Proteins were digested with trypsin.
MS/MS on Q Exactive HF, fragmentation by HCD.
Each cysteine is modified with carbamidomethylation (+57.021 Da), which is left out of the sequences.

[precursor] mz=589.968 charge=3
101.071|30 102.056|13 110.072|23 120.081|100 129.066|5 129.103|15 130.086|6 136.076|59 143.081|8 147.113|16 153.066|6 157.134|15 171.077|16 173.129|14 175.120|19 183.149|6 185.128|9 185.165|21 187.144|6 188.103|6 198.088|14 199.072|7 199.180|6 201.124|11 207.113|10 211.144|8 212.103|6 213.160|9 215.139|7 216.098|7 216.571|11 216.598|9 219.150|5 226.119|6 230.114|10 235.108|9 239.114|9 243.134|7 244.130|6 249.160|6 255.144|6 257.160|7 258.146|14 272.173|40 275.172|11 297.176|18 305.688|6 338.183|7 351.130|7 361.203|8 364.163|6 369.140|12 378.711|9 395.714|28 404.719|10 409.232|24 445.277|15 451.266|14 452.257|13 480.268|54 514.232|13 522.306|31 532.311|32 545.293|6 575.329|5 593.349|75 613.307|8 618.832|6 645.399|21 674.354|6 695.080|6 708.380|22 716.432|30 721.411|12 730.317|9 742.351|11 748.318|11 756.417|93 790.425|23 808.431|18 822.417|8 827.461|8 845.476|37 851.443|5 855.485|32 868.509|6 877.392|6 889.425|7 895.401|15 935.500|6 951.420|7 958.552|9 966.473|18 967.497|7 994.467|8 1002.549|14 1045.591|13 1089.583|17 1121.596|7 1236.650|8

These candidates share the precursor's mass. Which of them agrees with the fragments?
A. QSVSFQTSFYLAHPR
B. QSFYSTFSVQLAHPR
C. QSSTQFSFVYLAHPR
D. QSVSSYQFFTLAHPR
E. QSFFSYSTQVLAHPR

C, peptide QSSTQFSFVYLAHPR. Matched b and y ions per candidate: 9 for A, 9 for B, 15 for C, 7 for D and 7 for E.

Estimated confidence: very high, 99%
Fragment ions:
175.120  y1
272.173  y2
409.232  y3
480.268  y4
593.349  y5
297.176  y5 2+
756.417  y6
378.711  y6 2+
855.485  y7
1002.549  y8
1089.583  y9
545.293  y9 2+
1236.650  y10
618.832  y10 2+
216.098  b2
255.144  y2-NH3
674.354  y11-NH3 2+
198.088  b2-H2O
199.072  b2-NH3
514.232  b5-H2O
748.318  b7-H2O
895.401  b8-H2O
994.467  b9-H2O
101.071  a1
188.103  a2
157.134  int LA-CO
185.128  int LA
207.113  int FS-CO
212.103  int TQ-H2O
230.114  int TQ
235.108  int FS
110.072  immonium H
120.081  immonium F
136.076  immonium Y
Probable co-eluting peptide: HFTQVEFYQGSVLNPHDLAR, 4+, precursor 590.30. Ions: b5 613.307, y6 708.380, b6 742.351, y7 822.417, b7 889.425, y8 935.500